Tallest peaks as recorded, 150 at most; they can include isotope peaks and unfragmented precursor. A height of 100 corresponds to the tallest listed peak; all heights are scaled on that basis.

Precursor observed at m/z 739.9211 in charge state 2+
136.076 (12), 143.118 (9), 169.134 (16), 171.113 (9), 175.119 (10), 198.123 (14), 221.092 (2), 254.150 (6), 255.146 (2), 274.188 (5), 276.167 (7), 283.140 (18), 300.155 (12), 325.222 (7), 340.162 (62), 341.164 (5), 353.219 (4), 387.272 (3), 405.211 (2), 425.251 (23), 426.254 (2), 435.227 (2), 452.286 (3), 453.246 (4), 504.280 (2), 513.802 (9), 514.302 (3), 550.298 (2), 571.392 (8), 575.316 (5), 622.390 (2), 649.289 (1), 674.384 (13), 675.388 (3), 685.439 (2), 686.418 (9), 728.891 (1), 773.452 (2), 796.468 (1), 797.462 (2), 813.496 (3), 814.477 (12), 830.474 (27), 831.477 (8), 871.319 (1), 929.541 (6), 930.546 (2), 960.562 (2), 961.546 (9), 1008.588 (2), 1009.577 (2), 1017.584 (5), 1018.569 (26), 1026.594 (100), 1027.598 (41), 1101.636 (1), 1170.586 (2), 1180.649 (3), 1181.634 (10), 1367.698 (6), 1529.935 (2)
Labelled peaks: y(1) (175.12); y(8) (929.54); y(9) (1026.59); y(9)²⁺ (513.80); y(11) (1180.65); b(5) (453.25); b(6) (550.30); b(10) (960.56); b(11) (1017.58); y(9)-H2O (1008.59); y(9)-NH3 (1009.58); y(13)-H2O²⁺ (674.38); b(5)-H2O (435.23); a(5) (425.25); int QGP (283.14); int QGPG (340.16); int QGPG 13C (341.16); a(5) 13C (426.25); y(9)²⁺ 13C (514.30); y(8) 13C (930.55); y(9) 13C (1027.60)
Match: LQGPGPILSPGRMR
Probability: 0.85
Runners-up: none close
Monoisotopic mass: 1477.8188 Da; Explained intensity: 55%; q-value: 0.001; Source protein: Tetra-peptide repeat homeobox protein 1 (TPRX1, Q8N7U7); Position in protein: 281-294; Protein's organism: Homo sapiens

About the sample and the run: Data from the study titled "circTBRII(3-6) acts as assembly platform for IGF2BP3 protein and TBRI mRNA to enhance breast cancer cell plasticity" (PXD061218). The material is from Homo sapiens. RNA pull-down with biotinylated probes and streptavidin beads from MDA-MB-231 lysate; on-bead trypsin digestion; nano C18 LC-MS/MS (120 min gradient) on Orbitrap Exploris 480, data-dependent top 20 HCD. The sample: strain: MDA-MB-231; material: cell lysate; extract: RNA pull-down with biotinylated antisense probe, on-bead tryptic digest. Peptides were generated by digestion with trypsin. The fragmentation method was HCD, and the measurements were made on Orbitrap Exploris 480.